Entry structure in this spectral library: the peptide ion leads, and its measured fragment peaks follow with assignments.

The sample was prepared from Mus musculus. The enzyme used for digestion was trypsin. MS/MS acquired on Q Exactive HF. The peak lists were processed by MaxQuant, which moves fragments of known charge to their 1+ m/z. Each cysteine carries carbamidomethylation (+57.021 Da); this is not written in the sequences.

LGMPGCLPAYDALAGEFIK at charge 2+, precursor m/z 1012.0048
147.112 [39] <y(1)>
155.081 [49] <PG internal>
169.097 [31] <PA internal>
171.112 [23] <b(2)>
172.108 [61]
178.052 [20]
210.024 [27]
219.149 [23]
224.102 [101]
227.101 [57]
233.164 [23]
246.126 [37] <CL-CO internal>
247.144 [33]
260.196 [32] <y(2)>
268.166 [22]
274.120 [30] <CL internal>
287.116 [97]
309.192 [67]
315.111 [587] <PGC internal>
332.139 [46]
334.139 [21] <GEF internal>
337.185 [196]
353.217 [22]
390.166 [34]
400.200 [149]
407.264 [32] <y(3)>
428.195 [195] <PGCL internal>
447.186 [89] <PAYD internal>
466.212 [38]
485.215 [29]
518.226 [24] <PAYDA internal>
525.243 [27] <PGCLP internal>
540.262 [46]
541.278 [30]
593.330 [139] <y(5)>
598.300 [42]
603.314 [27]
631.308 [63] <PAYDAL internal>
640.254 [40]
653.342 [96]
657.278 [56]
658.292 [31]
664.364 [128] <y(6)>
702.347 [74]
729.339 [29] <b(7)>
759.364 [23]
777.452 [38] <y(7)>
848.485 [147] <y(8)>
861.425 [56] <y(16) 2+>
874.379 [24]
888.412 [44]
963.521 [70] <y(9)>
964.509 [29]
1035.473 [60]
1126.581 [77] <y(10)>
1148.558 [26]
1149.575 [26]
1197.610 [64] <y(11)>
1294.666 [1000] <y(12)>
1359.607 [35]
1407.752 [44] <y(13)>
1624.793 [25] <y(15)>
1625.819 [25]
1721.834 [23] <y(16)>
Probability correct: 99%